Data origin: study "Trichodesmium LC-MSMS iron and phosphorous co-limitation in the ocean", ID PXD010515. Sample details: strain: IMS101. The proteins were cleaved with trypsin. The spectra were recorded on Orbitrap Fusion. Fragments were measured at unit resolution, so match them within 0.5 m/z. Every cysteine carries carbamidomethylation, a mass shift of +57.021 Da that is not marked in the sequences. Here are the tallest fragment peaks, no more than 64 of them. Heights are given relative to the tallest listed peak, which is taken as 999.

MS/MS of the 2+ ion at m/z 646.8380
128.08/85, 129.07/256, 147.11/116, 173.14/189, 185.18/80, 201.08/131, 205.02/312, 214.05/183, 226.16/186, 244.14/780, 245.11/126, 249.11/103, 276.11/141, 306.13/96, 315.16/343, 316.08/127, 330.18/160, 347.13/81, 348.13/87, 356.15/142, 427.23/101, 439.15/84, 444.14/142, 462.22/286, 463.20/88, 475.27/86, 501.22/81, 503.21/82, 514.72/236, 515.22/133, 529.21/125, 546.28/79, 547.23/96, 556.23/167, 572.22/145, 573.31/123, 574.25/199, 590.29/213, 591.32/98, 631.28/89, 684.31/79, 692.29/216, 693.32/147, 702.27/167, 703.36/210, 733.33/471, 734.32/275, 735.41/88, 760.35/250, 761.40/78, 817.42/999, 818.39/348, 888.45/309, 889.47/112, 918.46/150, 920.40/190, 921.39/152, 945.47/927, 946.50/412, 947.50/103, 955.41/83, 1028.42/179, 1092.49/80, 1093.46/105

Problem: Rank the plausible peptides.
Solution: VTM[Oxidation]GAGGLQFAPK
Estimated confidence: firm, 99%
Lower-ranked matches: none in contention

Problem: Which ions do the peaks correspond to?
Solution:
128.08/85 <unknown>, 129.07/256 <y(1)-H2O+>, 147.11/116 <y(1)+>, 173.14/189 <a(2)+>, 185.18/80 <unknown>, 201.08/131 <b(2)+>, 205.02/312 <unknown>, 214.05/183 <unknown>, 226.16/186 <y(2)-H2O+>, 244.14/780 <y(2)+>, 245.11/126 <unknown>, 249.11/103 <unknown>, 276.11/141 <unknown>, 306.13/96 <unknown>, 315.16/343 <y(3)+>, 316.08/127 <unknown>, 330.18/160 <b(3)-H2O+>, 347.13/81 <unknown>, 348.13/87 <b(3)+>, 356.15/142 <unknown>, 427.23/101 <unknown>, 439.15/84 <unknown>, 444.14/142 <unknown>, 462.22/286 <y(4)+>, 463.20/88 <y(4)+ iso1>, 475.27/86 <unknown>, 501.22/81 <unknown>, 503.21/82 <unknown>, 514.72/236 <unknown>, 515.22/133 <b(6)-H2O+>, 529.21/125 <unknown>, 546.28/79 <unknown>, 547.23/96 <unknown>, 556.23/167 <unknown>, 572.22/145 <b(7)-H2O+ or y(5)-H2O+>, 573.31/123 <unknown>, 574.25/199 <unknown>, 590.29/213 <y(5)+>, 591.32/98 <y(5)+ iso1>, 631.28/89 <unknown>, 684.31/79 <unknown>, 692.29/216 <unknown>, 693.32/147 <unknown>, 702.27/167 <unknown>, 703.36/210 <y(6)+>, 733.33/471 <unknown>, 734.32/275 <unknown>, 735.41/88 <unknown>, 760.35/250 <y(7)+>, 761.40/78 <y(7)+ iso1>, 817.42/999 <y(8)+>, 818.39/348 <y(8)+ iso1>, 888.45/309 <y(9)+>, 889.47/112 <y(9)+ iso1>, 918.46/150 <unknown>, 920.40/190 <unknown>, 921.39/152 <unknown>, 945.47/927 <y(10)+>, 946.50/412 <y(10)+ iso1>, 947.50/103 <unknown>, 955.41/83 <unknown>, 1028.42/179 <unknown>, 1092.49/80 <y(11)+>, 1093.46/105 <unknown>